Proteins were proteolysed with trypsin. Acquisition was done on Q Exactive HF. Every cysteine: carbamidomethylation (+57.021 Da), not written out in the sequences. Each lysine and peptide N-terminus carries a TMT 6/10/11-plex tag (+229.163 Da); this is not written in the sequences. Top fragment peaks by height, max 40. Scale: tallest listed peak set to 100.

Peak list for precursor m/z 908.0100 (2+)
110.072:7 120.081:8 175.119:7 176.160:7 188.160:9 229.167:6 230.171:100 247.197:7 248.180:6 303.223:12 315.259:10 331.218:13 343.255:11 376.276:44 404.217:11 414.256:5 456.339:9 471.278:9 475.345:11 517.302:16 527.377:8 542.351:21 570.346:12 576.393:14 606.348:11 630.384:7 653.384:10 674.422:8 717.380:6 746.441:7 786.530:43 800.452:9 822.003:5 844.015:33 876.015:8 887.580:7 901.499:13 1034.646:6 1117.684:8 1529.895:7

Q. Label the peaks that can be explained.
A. y1 at 376.276, y2 at 475.345, y3 at 576.393, y5 at 786.530, y6 at 887.580, y7 at 1034.646, b1 at 331.218, y8-CH4SO at 1117.684, b2-CH4SO at 414.256, b3-CH4SO at 471.278, b4-CH4SO at 570.346, b5-CH4SO at 717.380, a1 at 303.223, precursor-CH4SO^2+ at 876.015, Imm-F at 120.081, whole tag at 230.171

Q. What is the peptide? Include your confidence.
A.
#1 TM[Oxidation]GVM[Oxidation]FTPLTVK | probable

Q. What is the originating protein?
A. Eukaryotic translation initiation factor 3 subunit F (Eif3f, Q9DCH4), residues 231 to 242.

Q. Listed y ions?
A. y1, y2, y3, y5, y6 and y7.

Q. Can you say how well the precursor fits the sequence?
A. m/z (calc) = 908.0117; error = -1.8 ppm.

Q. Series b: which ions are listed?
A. b1.